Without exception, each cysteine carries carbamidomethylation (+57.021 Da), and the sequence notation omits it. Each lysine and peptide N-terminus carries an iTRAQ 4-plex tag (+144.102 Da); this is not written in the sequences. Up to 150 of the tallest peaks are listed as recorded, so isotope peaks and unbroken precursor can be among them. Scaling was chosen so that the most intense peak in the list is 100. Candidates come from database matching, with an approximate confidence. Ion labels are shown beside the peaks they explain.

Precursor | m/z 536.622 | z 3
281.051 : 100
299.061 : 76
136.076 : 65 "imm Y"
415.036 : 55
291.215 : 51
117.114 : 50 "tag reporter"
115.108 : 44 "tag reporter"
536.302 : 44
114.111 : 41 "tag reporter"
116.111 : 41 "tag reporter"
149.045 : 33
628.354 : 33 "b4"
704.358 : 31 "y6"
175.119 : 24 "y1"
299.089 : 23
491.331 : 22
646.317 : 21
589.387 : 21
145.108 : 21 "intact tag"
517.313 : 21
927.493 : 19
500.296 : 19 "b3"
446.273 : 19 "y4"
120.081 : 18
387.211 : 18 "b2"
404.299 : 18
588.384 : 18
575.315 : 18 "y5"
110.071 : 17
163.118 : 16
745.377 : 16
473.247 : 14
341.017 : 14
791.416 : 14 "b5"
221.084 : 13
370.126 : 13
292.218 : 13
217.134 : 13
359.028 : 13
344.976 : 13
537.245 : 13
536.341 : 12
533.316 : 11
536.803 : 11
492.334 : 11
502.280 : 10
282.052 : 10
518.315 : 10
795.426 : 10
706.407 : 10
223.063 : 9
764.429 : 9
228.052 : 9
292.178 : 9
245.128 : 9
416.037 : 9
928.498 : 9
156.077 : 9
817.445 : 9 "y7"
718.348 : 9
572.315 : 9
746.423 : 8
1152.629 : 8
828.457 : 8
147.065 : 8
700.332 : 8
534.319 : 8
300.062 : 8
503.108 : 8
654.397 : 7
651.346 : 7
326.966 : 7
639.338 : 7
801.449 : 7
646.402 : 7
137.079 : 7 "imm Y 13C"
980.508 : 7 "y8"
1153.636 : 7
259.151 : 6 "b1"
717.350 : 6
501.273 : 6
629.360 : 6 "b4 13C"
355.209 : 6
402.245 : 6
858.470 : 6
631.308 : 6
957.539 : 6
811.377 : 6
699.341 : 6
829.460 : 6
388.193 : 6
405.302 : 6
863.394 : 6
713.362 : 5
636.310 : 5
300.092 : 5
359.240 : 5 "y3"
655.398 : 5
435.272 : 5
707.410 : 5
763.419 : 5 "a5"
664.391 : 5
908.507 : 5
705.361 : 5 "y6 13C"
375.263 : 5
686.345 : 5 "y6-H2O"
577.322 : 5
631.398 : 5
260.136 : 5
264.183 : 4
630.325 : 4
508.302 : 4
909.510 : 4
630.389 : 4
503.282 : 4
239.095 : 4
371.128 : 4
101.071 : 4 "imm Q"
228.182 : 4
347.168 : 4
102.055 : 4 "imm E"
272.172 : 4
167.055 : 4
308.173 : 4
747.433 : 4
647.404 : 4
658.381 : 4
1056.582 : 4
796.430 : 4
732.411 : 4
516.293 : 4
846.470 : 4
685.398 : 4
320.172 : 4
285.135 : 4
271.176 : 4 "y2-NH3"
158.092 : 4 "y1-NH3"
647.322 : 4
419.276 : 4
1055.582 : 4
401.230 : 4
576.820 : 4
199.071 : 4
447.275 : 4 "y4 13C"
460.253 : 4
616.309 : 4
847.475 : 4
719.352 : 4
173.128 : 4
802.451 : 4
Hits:
1) NQLQYLEESAIR (99%)
Chemical formula: C67[13C]3H114N19[15N]O23
Calculated mass: 1606.8437 Da
Matched intensity: 28%
Protein: Outer dynein arm-docking complex subunit 3 (ODAD3, Q8BSN3)
Protein positions: 277-288
Precursor neutral mass: 1606.844 Da
Order taken from the database: A10-I11

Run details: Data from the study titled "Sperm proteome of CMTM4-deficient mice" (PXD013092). The sample is from Mus musculus. Proteolytic enzyme: trypsin. The data come from Q Exactive.